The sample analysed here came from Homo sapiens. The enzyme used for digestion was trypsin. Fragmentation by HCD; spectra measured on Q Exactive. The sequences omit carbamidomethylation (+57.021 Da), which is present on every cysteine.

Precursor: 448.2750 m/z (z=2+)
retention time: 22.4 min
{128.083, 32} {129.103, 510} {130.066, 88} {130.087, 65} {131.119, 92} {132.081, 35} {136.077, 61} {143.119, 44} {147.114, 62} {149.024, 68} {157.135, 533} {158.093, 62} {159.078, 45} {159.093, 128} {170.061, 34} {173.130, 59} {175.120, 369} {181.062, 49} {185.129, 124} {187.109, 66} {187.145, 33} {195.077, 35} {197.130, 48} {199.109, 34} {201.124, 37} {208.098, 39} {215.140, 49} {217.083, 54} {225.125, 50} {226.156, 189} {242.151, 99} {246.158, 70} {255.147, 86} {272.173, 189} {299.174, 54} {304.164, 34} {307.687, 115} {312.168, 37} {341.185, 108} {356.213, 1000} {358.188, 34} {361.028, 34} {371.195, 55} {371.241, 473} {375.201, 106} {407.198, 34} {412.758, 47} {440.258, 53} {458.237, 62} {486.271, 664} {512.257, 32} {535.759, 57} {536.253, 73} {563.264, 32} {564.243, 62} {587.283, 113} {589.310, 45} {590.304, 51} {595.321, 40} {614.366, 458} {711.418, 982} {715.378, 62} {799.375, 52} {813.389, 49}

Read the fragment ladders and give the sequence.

With a charge of 2+, the precursor at m/z 448.2750 amounts to 894.535 Da as a neutral molecule.

y ions, from the C-terminus, starting at water plus a proton (19.018):
y1 175.120: +156.102 = R
y2 272.173: +97.053 = P
y3 371.241: +99.068 = V
y4 486.271: +115.030 = possibly D
y5 614.366: +128.095 = K
y6 711.418: +97.052 = P
Step from the last y ion to MH+: 184.12 = tentatively A + L/I, order unknown

Putting the steps together: [184.12 Da]PK[115.030 Da]VPR. This is not a full sequence.

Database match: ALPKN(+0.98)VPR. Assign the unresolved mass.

AL accounts for the 184.12 gap (calc. 184.121).
N(+0.98) accounts for the 115.030 gap (calc. 115.027).
Peptide mass: 894.529 Da (calculated).

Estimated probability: 0.99
Fragment annotation:
ion	m/z
a2	157.14
y1-NH3	158.09
y1	175.12
b2	185.13
b4-NH3²⁺	197.13
PK internal	226.16
y2-NH3	255.15
y2	272.17
y5-NH3²⁺	299.17
y5²⁺	307.69
PKN(+0.98) internal	341.19
y6²⁺	356.21
y3	371.24
y7²⁺	412.76
y4	486.27
y5	614.37
y6	711.42